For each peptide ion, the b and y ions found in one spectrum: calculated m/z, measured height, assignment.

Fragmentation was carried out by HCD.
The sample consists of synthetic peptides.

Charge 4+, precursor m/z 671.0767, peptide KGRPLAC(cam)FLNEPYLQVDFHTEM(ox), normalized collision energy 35
166.053 (21) "y1"
186.124 (2) "b2"
295.096 (2) "y2"
342.225 (4) "b3"
348.532 (1) "b9+++"
386.546 (2) "b10+++"
392.218 (3) "b7++"
396.144 (4) "y3"
429.561 (6) "b11+++"
447.687 (3) "y7++"
461.912 (1) "b12+++"
465.753 (18) "b8++"
522.295 (21) "b9++"
533.202 (14) "y4"
552.362 (2) "b5"
579.316 (35) "b10++"
623.399 (2) "b6"
643.837 (100) "b11++"
680.271 (12) "y5"
692.364 (30) "b12++"
773.895 (38) "b13++"
795.298 (21) "y6"
830.437 (7) "b14++"
894.366 (17) "y7"
930.498 (3) "b8"
1022.425 (8) "y8"
1043.582 (6) "b9"
1135.509 (3) "y9"
1157.625 (3) "b10"
1286.667 (4) "b11"

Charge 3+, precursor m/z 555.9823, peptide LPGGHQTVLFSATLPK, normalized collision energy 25
147.113 (3) "y1"
211.144 (7) "b2"
244.166 (41) "y2"
295.656 (6) "b6++"
308.687 (4) "y6++"
346.180 (32) "b7++"
357.250 (5) "y3"
382.221 (30) "y7++"
395.714 (62) "b8++"
438.763 (19) "y8++"
452.256 (21) "b9++"
458.297 (7) "y4"
462.246 (5) "b5"
525.790 (7) "b10++"
529.334 (18) "y5"
569.306 (3) "b11++"
590.305 (7) "b6"
604.825 (2) "b12++"
616.366 (69) "y6"
655.349 (2) "b13++"
671.380 (5) "y12++"
691.352 (10) "b7"
699.891 (3) "y13++"
728.401 (34) "y14++"
763.435 (100) "y7"
776.928 (83) "y15++"
790.421 (47) "b8"
876.519 (60) "y8"
903.505 (23) "b9"
975.587 (9) "y9"
1050.573 (2) "b10"
1076.635 (7) "y10"
1204.694 (1) "y11"
1309.690 (2) "b13"

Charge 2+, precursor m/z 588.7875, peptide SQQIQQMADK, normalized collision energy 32
147.113 (19) "y1"
216.098 (100) "b2"
262.140 (28) "y2"
333.177 (33) "y3"
344.156 (51) "b3"
360.671 (1) "y6++"
457.241 (8) "b4"
464.217 (45) "y4"
481.242 (15) "y8++"
592.276 (33) "y5"
720.334 (60) "y6"
833.419 (76) "y7"
961.477 (82) "y8"

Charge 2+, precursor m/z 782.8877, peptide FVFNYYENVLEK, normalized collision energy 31
147.113 (43) "y1"
247.144 (100) "b2"
276.155 (23) "y2"
389.239 (22) "y3"
508.255 (9) "b4"
602.351 (36) "y5"
731.393 (44) "y6"
894.457 (92) "y7"
1057.520 (60) "y8"
1171.563 (57) "y9"
1318.631 (59) "y10"

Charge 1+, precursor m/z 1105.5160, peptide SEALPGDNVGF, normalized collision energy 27
166.086 (1) "y1"
217.082 (2) "b2"
223.108 (1) "y2"
288.119 (12) "b3"
322.176 (1) "y3"
401.203 (3) "b4"
436.219 (1) "y4"
498.256 (1) "b5"
551.246 (1) "y5"
555.277 (1) "b6"
608.267 (1) "y6"
670.304 (2) "b7"
705.320 (100) "y7"
784.347 (3) "b8"
818.404 (8) "y8"
883.416 (8) "b9"
889.441 (1) "y9"
940.437 (1) "b10"

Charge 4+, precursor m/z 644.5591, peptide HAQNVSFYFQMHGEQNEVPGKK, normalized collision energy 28
147.113 (15) "y1"
209.103 (8) "b2"
215.145 (7) "y4++"
275.640 (16) "b5++"
319.156 (33) "b6++"
337.162 (5) "b3"
429.282 (100) "y4"
451.205 (62) "b4"
474.222 (6) "b8++"
528.350 (13) "y5"
543.600 (9) "y14+++"
550.273 (39) "b5"
597.954 (6) "y15+++"
611.812 (12) "y11++"
637.305 (28) "b6"
646.977 (11) "y16+++"
677.333 (11) "y12++"
683.295 (7) "b17+++"
716.318 (5) "b18+++"
741.362 (26) "y13++"
771.436 (7) "y7"
784.374 (39) "b7"
814.896 (76) "y14++"
838.867 (6) "b14++"
896.428 (67) "y15++"
902.897 (10) "b15++"
947.437 (12) "b8"
959.918 (16) "b16++"
969.962 (46) "y16++"
1013.478 (44) "y17++"
1024.439 (16) "b17++"
1085.559 (8) "y10"
1222.617 (6) "y11"

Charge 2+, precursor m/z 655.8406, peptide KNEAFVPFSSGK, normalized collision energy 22
147.113 (4) "y1"
204.134 (8) "y2"
243.145 (10) "b2"
291.166 (7) "y3"
372.188 (13) "b3"
378.198 (8) "y4"
443.225 (10) "b4"
525.267 (4) "y5"
590.293 (14) "b5"
591.793 (6) "y11++"
622.320 (100) "y6"
689.362 (60) "b6"
721.388 (25) "y7"
868.456 (27) "y8"
933.483 (4) "b8"
939.493 (27) "y9"
1020.515 (3) "b9"
1068.536 (25) "y10"
1107.547 (3) "b10"
1164.568 (4) "b11"
1182.579 (74) "y11"

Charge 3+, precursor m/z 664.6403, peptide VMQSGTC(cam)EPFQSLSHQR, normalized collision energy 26
175.119 (9) "y1"
231.116 (29) "b2"
303.178 (12) "y2"
359.175 (10) "b3"
527.268 (15) "y4"
550.286 (40) "y9++"
727.385 (10) "y6"
745.346 (13) "y12++"
773.857 (47) "y13++"
817.373 (90) "y14++"
881.402 (100) "y15++"
946.923 (16) "y16++"
1099.564 (15) "y9"

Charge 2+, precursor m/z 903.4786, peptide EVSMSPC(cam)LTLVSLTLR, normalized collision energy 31
175.119 (14) "y1"
229.118 (16) "b2"
288.203 (6) "y2"
316.150 (19) "b3"
389.251 (4) "y3"
447.191 (3) "b4"
502.335 (4) "y4"
534.223 (4) "b5"
589.367 (18) "y5"
636.871 (34) "y11++"
680.387 (7) "y12++"
688.435 (13) "y6"
801.519 (9) "y7"
902.567 (24) "y8"
1015.651 (12) "y9"
1175.682 (9) "y10"
1272.734 (100) "y11"
1359.766 (32) "y12"
1577.839 (7) "y14"